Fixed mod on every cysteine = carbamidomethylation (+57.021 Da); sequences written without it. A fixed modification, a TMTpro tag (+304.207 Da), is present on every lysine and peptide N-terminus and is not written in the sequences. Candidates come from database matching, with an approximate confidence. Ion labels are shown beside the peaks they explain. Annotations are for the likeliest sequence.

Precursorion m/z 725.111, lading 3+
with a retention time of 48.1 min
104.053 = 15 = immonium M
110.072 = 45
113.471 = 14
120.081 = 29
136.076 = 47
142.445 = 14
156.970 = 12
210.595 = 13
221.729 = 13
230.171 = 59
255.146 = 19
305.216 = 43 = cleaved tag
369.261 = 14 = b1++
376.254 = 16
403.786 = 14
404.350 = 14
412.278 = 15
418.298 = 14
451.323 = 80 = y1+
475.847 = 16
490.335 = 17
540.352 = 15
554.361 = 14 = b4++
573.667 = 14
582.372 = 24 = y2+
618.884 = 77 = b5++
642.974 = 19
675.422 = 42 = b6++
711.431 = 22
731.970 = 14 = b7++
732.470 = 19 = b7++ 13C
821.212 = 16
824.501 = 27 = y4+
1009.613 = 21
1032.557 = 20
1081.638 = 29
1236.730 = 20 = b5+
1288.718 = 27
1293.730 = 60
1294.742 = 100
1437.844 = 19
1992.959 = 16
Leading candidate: KQLEEILEMK
Confidence: 99%
Chemical formula: C79[13C]21H172N16[15N]6O27S
Calculated mass: 2172.3010 Da
Matched intensity: 34%
Backbone bonds with an ion: 7 of 9
From protein: ERC protein 2 (Erc2, Q6PH08)
Location: 846-855
Organism: Mus musculus
Precursor neutral mass: 2172.311 Da
Stretches of unproven order: Q2-E4

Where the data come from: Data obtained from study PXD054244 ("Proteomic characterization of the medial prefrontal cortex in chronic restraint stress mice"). The biological source of the sample is Mus musculus. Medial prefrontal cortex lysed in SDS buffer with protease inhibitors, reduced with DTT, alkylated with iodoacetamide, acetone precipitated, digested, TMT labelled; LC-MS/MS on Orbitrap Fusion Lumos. Conditions of this sample: material: medial prefrontal cortex. Proteolysis was carried out with trypsin. The mass spectrometer used for acquisition was Orbitrap Fusion Lumos.